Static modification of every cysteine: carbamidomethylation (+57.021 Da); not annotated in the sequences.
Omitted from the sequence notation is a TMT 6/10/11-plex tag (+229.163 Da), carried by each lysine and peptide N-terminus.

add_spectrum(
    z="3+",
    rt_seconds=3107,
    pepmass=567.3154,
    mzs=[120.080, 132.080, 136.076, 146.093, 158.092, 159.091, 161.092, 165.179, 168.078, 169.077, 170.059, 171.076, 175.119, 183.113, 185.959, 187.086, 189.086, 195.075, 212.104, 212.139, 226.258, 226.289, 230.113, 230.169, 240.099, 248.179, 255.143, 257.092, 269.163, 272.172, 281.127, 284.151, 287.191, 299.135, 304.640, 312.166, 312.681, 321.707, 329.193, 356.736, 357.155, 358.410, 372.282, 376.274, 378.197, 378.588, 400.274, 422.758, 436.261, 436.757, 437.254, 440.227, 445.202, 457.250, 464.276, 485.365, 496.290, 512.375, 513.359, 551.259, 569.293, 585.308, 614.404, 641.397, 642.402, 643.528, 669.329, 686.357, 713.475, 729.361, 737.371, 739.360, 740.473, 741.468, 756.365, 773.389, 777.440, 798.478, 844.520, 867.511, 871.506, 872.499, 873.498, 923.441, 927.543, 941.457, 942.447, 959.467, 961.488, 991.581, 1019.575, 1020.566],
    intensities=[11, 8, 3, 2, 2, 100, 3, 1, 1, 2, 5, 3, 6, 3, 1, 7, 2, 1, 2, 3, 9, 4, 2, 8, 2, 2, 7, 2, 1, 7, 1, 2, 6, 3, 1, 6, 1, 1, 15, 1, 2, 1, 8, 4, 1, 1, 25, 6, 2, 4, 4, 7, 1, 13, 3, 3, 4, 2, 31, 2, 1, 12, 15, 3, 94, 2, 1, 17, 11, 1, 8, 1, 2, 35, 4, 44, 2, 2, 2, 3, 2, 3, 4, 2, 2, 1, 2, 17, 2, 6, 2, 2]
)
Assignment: GILEVWSTQQGPR, almost certain
Chemical formula: C73[13C]4H123N20[15N]O22
Calculated mass: 1698.9256 Da
Mass error: -0.7 ppm
Protein match: Rab3 GTPase-activating protein non-catalytic subunit (RAB3GAP2, Q9H2M9)
Protein's organism: Homo sapiens
Neutral mass: 1698.924 Da
Peaks accounted for: 159.09 -> imm(W) | 642.40 -> b(4)+ | 773.39 -> y(7)+ | 741.47 -> b(5)+ | 513.36 -> b(3)+ | 400.27 -> b(2)+ | 959.47 -> y(8)+ | 686.36 -> y(6)+ | 614.40 -> a(4)+ | 329.19 -> y(3)+ | 457.25 -> y(4)+ | 585.31 -> y(5)+ | 713.48 -> a(5)+ | 372.28 -> a(2)+ | 230.17 -> cleaved tag | 272.17 -> y(2)+ | 440.23 -> y(4)-NH3+ | 255.14 -> y(2)-NH3+ | 312.17 -> y(3)-NH3+ | 175.12 -> y(1)+ | 287.19 -> b(1)+ | 756.37 -> y(7)-NH3+ | 171.08 -> internal ST-H2O | 485.37 -> a(3)+ | 161.09 -> internal ST-CO | 189.09 -> internal ST | 942.45 -> y(8)-NH3+ | 212.10 -> internal TQ-H2O | 230.11 -> internal TQ | 927.54 -> b(6)+ | 158.09 -> y(1)-NH3+ | 378.20 -> y(7)-H2O++ | 941.46 -> y(8)-H2O+ | 445.20 -> internal STQQ | 669.33 -> y(6)-NH3+

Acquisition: Species of origin: Homo sapiens. Sample details: strain: SaOS-2; material: osteosarcoma cells; tmt mix: MST4 overexpression and empty vector control, three replicates each. The digesting enzyme was trypsin. Fragmentation by HCD; spectra measured on Orbitrap Fusion.